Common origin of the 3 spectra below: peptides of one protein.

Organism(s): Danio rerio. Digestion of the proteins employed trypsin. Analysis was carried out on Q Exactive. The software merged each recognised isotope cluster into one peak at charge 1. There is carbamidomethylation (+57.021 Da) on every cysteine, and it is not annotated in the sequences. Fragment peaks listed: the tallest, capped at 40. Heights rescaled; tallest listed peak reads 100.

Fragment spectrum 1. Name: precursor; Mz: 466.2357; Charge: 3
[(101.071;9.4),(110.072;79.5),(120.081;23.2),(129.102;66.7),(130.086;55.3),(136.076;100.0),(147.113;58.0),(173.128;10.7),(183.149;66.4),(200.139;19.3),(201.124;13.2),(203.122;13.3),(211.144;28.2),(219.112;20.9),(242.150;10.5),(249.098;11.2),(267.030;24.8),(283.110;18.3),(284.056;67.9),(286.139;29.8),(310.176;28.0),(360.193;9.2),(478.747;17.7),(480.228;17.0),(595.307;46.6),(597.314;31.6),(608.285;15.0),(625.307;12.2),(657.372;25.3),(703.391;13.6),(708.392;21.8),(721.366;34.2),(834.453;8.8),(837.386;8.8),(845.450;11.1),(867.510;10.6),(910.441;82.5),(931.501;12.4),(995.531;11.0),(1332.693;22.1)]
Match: M(+15.99)YLQHLGDIYK
Posterior probability: 99%
Alternatives: none
Ions assigned:
[(101.071;9.4) "immonium Q",(110.072;79.5) "immonium H",(120.081;23.2) "?",(129.102;66.7) "y1-H2O",(130.086;55.3) "y1-NH3",(136.076;100.0) "immonium Y",(147.113;58.0) "y1",(173.128;10.7) "?",(183.149;66.4) "?",(200.139;19.3) "?",(201.124;13.2) "?",(203.122;13.3) "?",(211.144;28.2) "?",(219.112;20.9) "?",(242.150;10.5) "?",(249.098;11.2) "?",(267.030;24.8) "?",(283.110;18.3) "a2",(284.056;67.9) "?",(286.139;29.8) "int LGD",(310.176;28.0) "y2",(360.193;9.2) "b3-CH4SO",(478.747;17.7) "y8-NH3^2",(480.228;17.0) "?",(595.307;46.6) "y5",(597.314;31.6) "?",(608.285;15.0) "?",(625.307;12.2) "b5-CH4SO",(657.372;25.3) "?",(703.391;13.6) "?",(708.392;21.8) "y6",(721.366;34.2) "?",(834.453;8.8) "?",(837.386;8.8) "?",(845.450;11.1) "y7",(867.510;10.6) "?",(910.441;82.5) "b8-CH4SO",(931.501;12.4) "?",(995.531;11.0) "?",(1332.693;22.1) "?"]

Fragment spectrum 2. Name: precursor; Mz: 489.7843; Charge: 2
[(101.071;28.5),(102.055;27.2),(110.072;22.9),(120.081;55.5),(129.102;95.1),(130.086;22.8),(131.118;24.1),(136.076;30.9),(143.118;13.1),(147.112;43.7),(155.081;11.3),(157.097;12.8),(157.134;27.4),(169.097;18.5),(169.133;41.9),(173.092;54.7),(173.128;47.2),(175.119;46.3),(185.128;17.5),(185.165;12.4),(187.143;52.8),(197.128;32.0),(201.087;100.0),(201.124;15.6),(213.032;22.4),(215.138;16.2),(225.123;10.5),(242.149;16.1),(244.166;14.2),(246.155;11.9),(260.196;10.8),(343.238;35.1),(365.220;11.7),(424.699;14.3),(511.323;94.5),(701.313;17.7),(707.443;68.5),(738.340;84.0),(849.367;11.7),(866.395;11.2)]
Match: AEAPVPAPVK
Posterior probability: 99%
Alternatives: none
Ions assigned:
[(101.071;28.5) "?",(102.055;27.2) "immonium E",(110.072;22.9) "?",(120.081;55.5) "?",(129.102;95.1) "y1-H2O",(130.086;22.8) "y1-NH3",(131.118;24.1) "?",(136.076;30.9) "?",(143.118;13.1) "?",(147.112;43.7) "y1",(155.081;11.3) "?",(157.097;12.8) "?",(157.134;27.4) "?",(169.097;18.5) "?",(169.133;41.9) "?",(173.092;54.7) "a2",(173.128;47.2) "?",(175.119;46.3) "?",(185.128;17.5) "?",(185.165;12.4) "?",(187.143;52.8) "?",(197.128;32.0) "?",(201.087;100.0) "b2",(201.124;15.6) "?",(213.032;22.4) "?",(215.138;16.2) "?",(225.123;10.5) "?",(242.149;16.1) "?",(244.166;14.2) "?",(246.155;11.9) "?",(260.196;10.8) "?",(343.238;35.1) "y3",(365.220;11.7) "int APVP",(424.699;14.3) "?",(511.323;94.5) "y5",(701.313;17.7) "?",(707.443;68.5) "y7",(738.340;84.0) "?",(849.367;11.7) "?",(866.395;11.2) "?"]

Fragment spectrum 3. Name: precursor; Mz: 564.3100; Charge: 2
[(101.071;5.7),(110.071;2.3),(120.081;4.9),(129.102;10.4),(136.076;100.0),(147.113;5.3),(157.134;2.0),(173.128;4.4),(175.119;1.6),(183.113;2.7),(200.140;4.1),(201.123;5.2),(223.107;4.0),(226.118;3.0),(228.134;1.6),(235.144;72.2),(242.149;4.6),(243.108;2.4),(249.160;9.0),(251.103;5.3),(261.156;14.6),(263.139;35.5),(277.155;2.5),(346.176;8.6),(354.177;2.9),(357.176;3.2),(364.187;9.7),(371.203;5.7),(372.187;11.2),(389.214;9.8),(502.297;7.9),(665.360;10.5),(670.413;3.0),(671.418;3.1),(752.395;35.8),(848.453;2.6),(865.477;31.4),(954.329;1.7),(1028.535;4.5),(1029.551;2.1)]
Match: VYLSYLQNK
Posterior probability: 99%
Alternatives: none
Ions assigned:
[(101.071;5.7) "immonium Q",(110.071;2.3) "?",(120.081;4.9) "?",(129.102;10.4) "y1-H2O",(136.076;100.0) "immonium Y",(147.113;5.3) "y1",(157.134;2.0) "?",(173.128;4.4) "int LS-CO",(175.119;1.6) "?",(183.113;2.7) "int LS-H2O",(200.140;4.1) "?",(201.123;5.2) "int LS",(223.107;4.0) "int SY-CO",(226.118;3.0) "?",(228.134;1.6) "?",(235.144;72.2) "a2",(242.149;4.6) "int LQ",(243.108;2.4) "int QN",(249.160;9.0) "int YL-CO",(251.103;5.3) "int SY",(261.156;14.6) "y2",(263.139;35.5) "b2",(277.155;2.5) "int YL",(346.176;8.6) "int YLS-H2O",(354.177;2.9) "?",(357.176;3.2) "?",(364.187;9.7) "int YLS",(371.203;5.7) "y3-H2O",(372.187;11.2) "y3-NH3",(389.214;9.8) "y3",(502.297;7.9) "y4",(665.360;10.5) "y5",(670.413;3.0) "?",(671.418;3.1) "?",(752.395;35.8) "y6",(848.453;2.6) "y7-NH3",(865.477;31.4) "y7",(954.329;1.7) "?",(1028.535;4.5) "y8",(1029.551;2.1) "?"]

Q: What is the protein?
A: Actinodin1 (and1, E7F5V5).

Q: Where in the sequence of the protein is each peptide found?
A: VYLSYLQNK (90-98), MYLQHLGDIYK (109-119), AEAPVPAPVK (141-150).

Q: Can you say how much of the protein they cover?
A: Out of 570 residues, 30; that is 5%.